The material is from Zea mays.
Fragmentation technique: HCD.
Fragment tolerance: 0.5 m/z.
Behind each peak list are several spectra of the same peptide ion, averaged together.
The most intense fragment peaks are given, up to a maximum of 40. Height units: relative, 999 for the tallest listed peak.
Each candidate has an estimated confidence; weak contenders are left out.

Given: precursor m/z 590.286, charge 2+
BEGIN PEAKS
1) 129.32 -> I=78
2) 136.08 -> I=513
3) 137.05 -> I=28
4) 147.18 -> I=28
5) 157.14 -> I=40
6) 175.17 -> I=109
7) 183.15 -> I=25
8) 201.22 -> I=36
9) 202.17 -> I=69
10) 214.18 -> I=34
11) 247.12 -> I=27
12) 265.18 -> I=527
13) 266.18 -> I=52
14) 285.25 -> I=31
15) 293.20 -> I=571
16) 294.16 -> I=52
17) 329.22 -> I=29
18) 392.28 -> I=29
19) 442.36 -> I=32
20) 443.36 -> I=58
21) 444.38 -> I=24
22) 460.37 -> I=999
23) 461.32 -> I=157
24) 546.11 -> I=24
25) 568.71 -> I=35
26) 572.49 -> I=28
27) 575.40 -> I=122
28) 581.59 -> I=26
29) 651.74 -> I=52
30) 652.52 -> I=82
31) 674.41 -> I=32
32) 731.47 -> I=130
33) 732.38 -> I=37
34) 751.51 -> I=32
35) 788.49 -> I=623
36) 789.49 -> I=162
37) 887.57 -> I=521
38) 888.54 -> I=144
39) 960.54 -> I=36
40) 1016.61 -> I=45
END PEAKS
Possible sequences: {"YEVGGVDPSTR": "firm, 99%"}
Molecular formula: C50H78N14O19
Calculated monoisotopic mass: 1178.5568 Da
Cleavages seen: 8 of 10
Identified fragments:
157.14	y1-H2O
175.17	y1
265.18	a2
293.20	b2
392.28	b3
442.36	y4-H2O
443.36	y4-NH3
460.37	y4
461.32	y4 M+1
575.40	y5
581.59	parent-H2O++
674.41	y6
731.47	y7
732.38	y7 M+1
788.49	y8
789.49	y8 M+1
887.57	y9
888.54	y9 M+1
1016.61	y10